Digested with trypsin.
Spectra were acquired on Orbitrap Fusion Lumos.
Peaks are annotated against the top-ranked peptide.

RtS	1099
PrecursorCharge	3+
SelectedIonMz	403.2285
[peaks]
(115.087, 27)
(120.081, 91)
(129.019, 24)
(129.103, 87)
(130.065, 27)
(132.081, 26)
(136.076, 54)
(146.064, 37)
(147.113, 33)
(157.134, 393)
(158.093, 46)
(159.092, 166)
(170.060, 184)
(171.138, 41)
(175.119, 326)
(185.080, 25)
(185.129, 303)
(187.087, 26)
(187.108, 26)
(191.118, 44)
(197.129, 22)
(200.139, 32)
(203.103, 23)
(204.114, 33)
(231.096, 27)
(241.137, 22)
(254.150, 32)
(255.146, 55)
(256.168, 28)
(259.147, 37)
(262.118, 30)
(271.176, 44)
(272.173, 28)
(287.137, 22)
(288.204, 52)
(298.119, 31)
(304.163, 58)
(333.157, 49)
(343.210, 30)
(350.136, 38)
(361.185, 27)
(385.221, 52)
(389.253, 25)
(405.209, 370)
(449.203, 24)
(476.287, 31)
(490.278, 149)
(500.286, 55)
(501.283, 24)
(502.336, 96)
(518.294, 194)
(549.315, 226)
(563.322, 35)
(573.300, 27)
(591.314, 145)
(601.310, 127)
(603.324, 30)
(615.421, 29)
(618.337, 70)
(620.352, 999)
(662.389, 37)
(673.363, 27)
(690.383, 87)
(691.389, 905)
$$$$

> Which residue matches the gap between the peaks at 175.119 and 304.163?
Here the gap is 129.044, a match for glutamate (E) with its residue mass of 129.043.

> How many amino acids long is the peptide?
The peptide has 10 residues.

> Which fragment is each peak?
175.119 = y1, 304.163 = y2, 405.209 = y3, 518.294 = y4, 476.287 = b4, 591.314 = b5, 690.383 = b6, 158.093 = y1-NH3, 287.137 = y2-NH3, 500.286 = y4-H2O, 573.300 = b5-H2O, 673.363 = b6-NH3, 563.322 = a5, 662.389 = a6, 350.136 = YAD internal, 449.203 = YADV internal, 136.076 = Y immonium

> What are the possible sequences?
KLYADVLTER
Confidence: firm

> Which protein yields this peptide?
2-oxoglutarate dehydrogenase E1 component (VC_2087, Q9KQB3), residues 488 to 497.

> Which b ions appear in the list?
b4, b5 and b6.

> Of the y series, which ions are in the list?
y1, y2, y3 and y4.

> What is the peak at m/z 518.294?
m/z 518.294: y4, the last 4 residues (LTER), charge 1+.